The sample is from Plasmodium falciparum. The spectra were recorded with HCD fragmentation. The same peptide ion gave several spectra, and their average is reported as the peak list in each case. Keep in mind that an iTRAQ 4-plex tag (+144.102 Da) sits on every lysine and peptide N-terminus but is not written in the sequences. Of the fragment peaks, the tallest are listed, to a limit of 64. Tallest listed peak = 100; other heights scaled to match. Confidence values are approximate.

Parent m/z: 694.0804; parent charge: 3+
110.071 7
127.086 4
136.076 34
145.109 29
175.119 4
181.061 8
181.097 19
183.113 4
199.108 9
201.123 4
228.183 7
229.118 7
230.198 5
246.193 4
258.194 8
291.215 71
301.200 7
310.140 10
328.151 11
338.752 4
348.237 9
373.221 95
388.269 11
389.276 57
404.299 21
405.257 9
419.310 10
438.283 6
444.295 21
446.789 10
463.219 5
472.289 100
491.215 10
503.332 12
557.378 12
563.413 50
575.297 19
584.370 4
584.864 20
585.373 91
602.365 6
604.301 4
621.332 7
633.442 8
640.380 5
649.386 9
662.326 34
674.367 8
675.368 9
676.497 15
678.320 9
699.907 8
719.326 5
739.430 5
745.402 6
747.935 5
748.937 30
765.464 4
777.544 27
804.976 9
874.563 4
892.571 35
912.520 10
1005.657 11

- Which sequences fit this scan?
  {"IDVIPTEYIDTIKK": 0.99}

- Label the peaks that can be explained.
  136.076: Y immonium
145.109: tag ion
181.097: int(PT-H2O)
199.108: int(PT)
201.123: int(ID-CO)
229.118: int(ID)
230.198: a1
258.194: b1
291.215: y1
310.140: int(PTE-H2O)
328.151: int(PTE)
338.752: y3++
373.221: b2
389.276: y4++
444.295: a3
446.789: y5++
472.289: b3
491.215: int(PTEY)
503.332: y6++
557.378: a4
563.413: y2
584.864: y7++
585.373: b4
602.365: int(DTIK)
604.301: int(PTEYI)
640.380: y8-H2O++
649.386: y8++
676.497: y3
699.907: y9++
719.326: int(PTEYID)
739.430: y10-H2O++
765.464: b6-H2O
777.544: y4
804.976: y11++
874.563: y5-H2O
892.571: y5
912.520: b7
1005.657: y6